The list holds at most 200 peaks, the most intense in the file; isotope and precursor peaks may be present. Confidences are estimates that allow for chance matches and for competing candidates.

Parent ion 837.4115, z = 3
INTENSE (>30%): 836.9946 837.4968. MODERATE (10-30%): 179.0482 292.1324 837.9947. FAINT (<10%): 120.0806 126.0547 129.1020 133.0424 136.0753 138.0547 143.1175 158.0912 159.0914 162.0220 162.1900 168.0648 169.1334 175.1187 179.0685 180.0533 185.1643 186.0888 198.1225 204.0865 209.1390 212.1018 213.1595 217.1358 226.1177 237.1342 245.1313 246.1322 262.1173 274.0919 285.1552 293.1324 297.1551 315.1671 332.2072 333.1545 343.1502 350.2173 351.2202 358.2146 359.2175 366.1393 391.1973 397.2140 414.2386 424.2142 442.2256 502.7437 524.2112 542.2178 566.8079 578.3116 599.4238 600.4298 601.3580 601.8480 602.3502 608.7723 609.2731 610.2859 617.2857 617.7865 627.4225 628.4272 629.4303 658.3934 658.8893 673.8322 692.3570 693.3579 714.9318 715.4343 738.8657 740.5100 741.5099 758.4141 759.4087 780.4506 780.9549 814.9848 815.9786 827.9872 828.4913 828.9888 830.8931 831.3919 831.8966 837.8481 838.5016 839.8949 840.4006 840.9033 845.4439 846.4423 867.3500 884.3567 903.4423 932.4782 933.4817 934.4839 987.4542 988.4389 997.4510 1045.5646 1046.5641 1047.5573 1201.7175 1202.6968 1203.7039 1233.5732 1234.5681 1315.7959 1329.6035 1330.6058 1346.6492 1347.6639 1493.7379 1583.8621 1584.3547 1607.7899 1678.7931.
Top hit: HVIPMNPNTNDLFNAVGDGIVLC(cam) (confidence 99%)
Modifications: carbamidomethylation on C23 | Formula: C109H172N30O34S2 | Calculated mass: 2509.2094 Da | Error: +1.3 ppm | Explained intensity: 29% | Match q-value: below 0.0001 | Protein: Plastin-2 (LCP1, P13796) | Protein's organism: Homo sapiens | Observed mass: 2509.213 Da | Cleavage: one end was not made by the enzyme
Annotation: y1 (179.0482) | y2 (292.1324) | y3 (391.1973) | b2 (237.1342) | b3 (350.2173) | b5 (578.3116) | b6 (692.3570) | b8 (903.4423) | b9²⁺ (502.7437) | b11 (1233.5732) | b11²⁺ (617.2857) | b12 (1346.6492) | b12²⁺ (673.8322) | b13 (1493.7379) | b14 (1607.7899) | b15 (1678.7931) | b15²⁺ (839.8949) | b3-H2O (332.2072) | b9-NH3 (987.4542) | b11-NH3²⁺ (608.7723) | b12-NH3 (1329.6035) | b15-H2O²⁺ (830.8931) | a2 (209.1390) | precursor-H2O³⁺ (831.3919) | internal NA-CO (158.0912) | internal VI-CO (185.1643) | internal NA (186.0888) | internal NP (212.1018) | internal VI (213.1595) | internal FN (262.1173) | internal NAV (285.1552) | internal FNA (333.1545) | internal PNTND (542.2178) | imm. F (120.0806) | imm. C(cam) (133.0424) | y1 13C (180.0533) | y2 13C (293.1324) | b3 13C (351.2202) | b11-NH3²⁺ 13C (609.2731) | b11²⁺ 13C (617.7865) | b6 13C (693.3579) | b15²⁺ 13C (840.4006) | b15²⁺ 13C2 (840.9033) | b11 13C (1234.5681) | b12-NH3 13C (1330.6058) | b12 13C (1347.6639)

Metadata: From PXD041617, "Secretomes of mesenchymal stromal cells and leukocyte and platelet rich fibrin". The analysed material came from Homo sapiens. Proteolysis was carried out with trypsin. Which instrument and fragmentation? LTQ Orbitrap Elite and HCD.